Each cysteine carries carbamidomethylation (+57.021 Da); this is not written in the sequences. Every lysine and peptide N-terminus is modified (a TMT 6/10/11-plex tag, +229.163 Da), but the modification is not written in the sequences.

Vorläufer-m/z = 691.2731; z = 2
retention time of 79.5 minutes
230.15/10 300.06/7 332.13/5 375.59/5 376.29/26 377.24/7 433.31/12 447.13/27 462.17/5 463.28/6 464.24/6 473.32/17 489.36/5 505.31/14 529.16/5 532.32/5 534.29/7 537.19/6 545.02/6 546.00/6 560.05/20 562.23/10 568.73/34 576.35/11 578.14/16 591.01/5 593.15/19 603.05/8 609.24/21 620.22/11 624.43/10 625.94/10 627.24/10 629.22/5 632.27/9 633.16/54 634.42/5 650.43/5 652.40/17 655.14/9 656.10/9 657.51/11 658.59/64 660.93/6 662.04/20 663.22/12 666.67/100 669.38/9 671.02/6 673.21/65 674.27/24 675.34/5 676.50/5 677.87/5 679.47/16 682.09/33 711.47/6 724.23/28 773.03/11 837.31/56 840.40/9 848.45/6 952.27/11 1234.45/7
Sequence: FTMDLDS[+79.9663]DE
Estimated confidence: 0.99
Other possibilities: none found
Formula: C52[13C]4H86N10[15N]O25PS; Theoretical neutral mass: 1380.5359 Da; Intensity explained: 23%; Backbone bonds with an ion: 5 of 8; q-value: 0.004; Source protein: DNA topoisomerase 2-alpha (TOP2A, P11388); Residues: 1326-1334; Precursor neutral mass: 1380.532 Da; Order not fixed by the main ion series: F1-M3, S7-D8
Explained peaks: 545.02 = y4, 773.03 = y6, 609.24 = b3, 724.23 = b4, 837.31 = b5, 952.27 = b6, 1234.45 = b8, 332.13 = y3-H3PO4, 447.13 = y4-H3PO4, 560.05 = y5-H3PO4, 682.09 = precursor-H2O 2+

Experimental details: Sample from Homo sapiens. Sample conditions: strain: HEK293T; material: cells; extract: phosphopeptide enrichment (Fe-NTA); fraction: 2. Protease for the digest: trypsin. Tandem mass spectra were obtained on Orbitrap Fusion Lumos by means of CID fragmentation. Fragment tolerance: 0.5 m/z.